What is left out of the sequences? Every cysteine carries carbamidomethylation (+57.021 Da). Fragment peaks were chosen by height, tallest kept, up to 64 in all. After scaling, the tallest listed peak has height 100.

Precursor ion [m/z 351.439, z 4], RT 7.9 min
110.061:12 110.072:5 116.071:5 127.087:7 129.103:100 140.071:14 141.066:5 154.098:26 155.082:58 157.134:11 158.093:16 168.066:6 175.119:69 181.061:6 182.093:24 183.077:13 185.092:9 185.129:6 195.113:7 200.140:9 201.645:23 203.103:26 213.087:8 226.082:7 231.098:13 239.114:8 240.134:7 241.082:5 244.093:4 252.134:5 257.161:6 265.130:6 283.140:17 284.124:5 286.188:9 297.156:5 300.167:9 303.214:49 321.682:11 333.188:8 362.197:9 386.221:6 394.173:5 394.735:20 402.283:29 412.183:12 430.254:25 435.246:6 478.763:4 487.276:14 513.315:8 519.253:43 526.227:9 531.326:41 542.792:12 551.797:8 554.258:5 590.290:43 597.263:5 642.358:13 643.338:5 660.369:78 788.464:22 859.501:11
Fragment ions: y5 at 660.37, y1 at 175.12, y2 at 303.21, y4 at 531.33, y3 at 402.28, internal TE-CO at 203.10, y7++ at 430.25, b2-H2O at 182.09, y3++ at 201.65, y6 at 788.46, y6++ at 394.74, b3-H2O at 283.14, y1-NH3 at 158.09, y8++ at 487.28, internal TE at 231.10, y5-H2O at 642.36, b2-NH3 at 183.08, y9-H2O++ at 542.79, b4-H2O at 412.18, y7 at 859.50, y5-H2O++ at 321.68, y2-NH3 at 286.19, internal AK at 200.14, b5-H2O at 526.23, y4-H2O at 513.32, internal TE-H2O at 213.09, y9++ at 551.80, internal EN-H2O at 226.08, y4-H2O++ at 257.16, y6-NH3++ at 386.22, b6-H2O at 597.26, y5-NH3 at 643.34, b3-NH3 at 284.12, y8-NH3++ at 478.76, internal EN at 244.09
Call: QATENAKEEVKR
Estimated probability: 99%
Formula: C57H99N19O22
Calculated mass: 1401.7212 Da
Intensity explained: 59%
Bond coverage: 9 of 11
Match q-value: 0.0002
Source protein: Elongation factor 1-gamma (Eef1g, Q9D8N0)
Location: 126-137

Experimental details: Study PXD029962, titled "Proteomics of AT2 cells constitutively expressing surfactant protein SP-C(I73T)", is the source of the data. The sample was taken from Mus musculus. Experimental condition: strain: C57BL/6J; material: isolated lung alveolar type 2 cells; genotype: wild type (WT/CreERT). Digestion enzyme: trypsin. For these measurements the instrument was Q Exactive HF and fragmentation was done by HCD.